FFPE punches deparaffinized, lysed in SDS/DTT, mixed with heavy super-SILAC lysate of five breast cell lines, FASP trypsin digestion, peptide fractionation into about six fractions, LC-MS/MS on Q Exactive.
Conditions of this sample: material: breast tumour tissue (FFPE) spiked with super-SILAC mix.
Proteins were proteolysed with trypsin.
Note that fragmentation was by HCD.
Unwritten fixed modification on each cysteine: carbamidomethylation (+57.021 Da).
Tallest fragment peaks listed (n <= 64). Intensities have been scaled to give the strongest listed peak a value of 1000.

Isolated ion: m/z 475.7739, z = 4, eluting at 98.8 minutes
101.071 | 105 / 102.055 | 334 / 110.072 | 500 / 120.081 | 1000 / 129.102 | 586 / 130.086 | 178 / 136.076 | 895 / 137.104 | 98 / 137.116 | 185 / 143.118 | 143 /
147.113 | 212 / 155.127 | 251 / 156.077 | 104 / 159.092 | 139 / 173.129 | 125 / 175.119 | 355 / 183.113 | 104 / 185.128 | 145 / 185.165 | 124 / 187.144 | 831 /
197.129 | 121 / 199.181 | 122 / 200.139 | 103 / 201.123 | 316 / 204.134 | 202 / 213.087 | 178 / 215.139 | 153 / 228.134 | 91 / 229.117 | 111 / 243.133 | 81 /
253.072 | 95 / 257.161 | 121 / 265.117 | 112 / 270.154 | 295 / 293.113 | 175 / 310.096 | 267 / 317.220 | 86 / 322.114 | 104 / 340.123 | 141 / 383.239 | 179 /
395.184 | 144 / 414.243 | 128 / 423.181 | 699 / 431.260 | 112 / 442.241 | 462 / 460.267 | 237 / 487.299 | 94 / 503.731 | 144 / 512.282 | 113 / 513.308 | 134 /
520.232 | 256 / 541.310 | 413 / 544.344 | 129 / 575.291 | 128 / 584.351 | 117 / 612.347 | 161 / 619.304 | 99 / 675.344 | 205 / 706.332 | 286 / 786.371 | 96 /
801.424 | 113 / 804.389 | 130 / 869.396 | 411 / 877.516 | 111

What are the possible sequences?
VRGEVAPDAKSFVLNLGK - 99%

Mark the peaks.
102.06 (imm E); 120.08 (b2-NH3++); 129.10 (y1-H2O); 130.09 (y1-NH3); 147.11 (y1); 204.13 (y2); 317.22 (y3); 414.24 (a4); 431.26 (y4); 442.24 (b4); 512.28 (b10++); 541.31 (b5); 544.34 (y5); 584.35 (a6); 612.35 (b6); 877.52 (y8)